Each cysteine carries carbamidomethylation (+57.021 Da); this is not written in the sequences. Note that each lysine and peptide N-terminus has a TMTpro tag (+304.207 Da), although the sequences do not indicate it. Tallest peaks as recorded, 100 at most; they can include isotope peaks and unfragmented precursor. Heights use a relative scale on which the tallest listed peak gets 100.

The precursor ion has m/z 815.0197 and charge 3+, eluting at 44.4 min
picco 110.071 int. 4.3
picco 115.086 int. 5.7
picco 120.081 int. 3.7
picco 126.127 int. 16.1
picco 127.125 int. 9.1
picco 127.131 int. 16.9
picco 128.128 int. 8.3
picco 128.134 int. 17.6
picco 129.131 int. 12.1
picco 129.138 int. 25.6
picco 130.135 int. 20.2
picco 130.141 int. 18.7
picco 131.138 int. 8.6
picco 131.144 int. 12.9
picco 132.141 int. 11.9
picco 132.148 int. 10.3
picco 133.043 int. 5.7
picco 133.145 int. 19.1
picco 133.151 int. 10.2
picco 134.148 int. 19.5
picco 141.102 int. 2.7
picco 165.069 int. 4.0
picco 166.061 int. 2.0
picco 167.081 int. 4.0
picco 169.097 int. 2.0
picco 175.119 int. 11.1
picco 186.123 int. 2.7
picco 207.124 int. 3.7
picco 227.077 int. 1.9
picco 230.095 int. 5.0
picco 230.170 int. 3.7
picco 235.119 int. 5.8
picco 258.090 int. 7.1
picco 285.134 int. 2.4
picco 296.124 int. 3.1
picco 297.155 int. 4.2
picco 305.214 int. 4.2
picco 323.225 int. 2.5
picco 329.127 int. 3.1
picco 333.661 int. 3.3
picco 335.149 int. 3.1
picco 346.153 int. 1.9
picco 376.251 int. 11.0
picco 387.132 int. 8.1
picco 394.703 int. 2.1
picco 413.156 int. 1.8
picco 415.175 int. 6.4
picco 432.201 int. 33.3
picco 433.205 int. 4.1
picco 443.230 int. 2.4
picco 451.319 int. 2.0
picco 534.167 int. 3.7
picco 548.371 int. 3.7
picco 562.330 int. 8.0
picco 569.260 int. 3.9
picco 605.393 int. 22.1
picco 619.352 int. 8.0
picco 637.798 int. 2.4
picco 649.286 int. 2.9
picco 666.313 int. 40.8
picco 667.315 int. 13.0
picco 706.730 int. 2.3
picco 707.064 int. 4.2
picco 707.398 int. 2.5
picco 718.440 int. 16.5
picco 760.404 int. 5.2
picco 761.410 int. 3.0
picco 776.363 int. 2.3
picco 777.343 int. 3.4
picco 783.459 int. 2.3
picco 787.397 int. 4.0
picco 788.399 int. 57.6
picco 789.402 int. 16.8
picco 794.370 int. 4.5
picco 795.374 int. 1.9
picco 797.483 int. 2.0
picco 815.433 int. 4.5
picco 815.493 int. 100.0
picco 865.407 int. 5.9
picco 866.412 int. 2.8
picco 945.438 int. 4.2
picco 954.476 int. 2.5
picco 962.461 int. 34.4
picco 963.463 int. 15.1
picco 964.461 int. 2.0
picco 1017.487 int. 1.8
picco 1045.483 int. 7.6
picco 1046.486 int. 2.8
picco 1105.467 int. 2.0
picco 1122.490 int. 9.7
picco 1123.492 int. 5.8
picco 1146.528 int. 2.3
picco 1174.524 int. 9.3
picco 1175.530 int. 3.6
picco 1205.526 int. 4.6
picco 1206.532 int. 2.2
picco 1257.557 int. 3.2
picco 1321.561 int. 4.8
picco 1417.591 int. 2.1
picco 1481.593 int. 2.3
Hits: no reliable match
Observed mass: 2442.037 Da

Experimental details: The biological source of the sample is Homo sapiens. Protease used: trypsin. These are HCD spectra acquired on Orbitrap Exploris 480.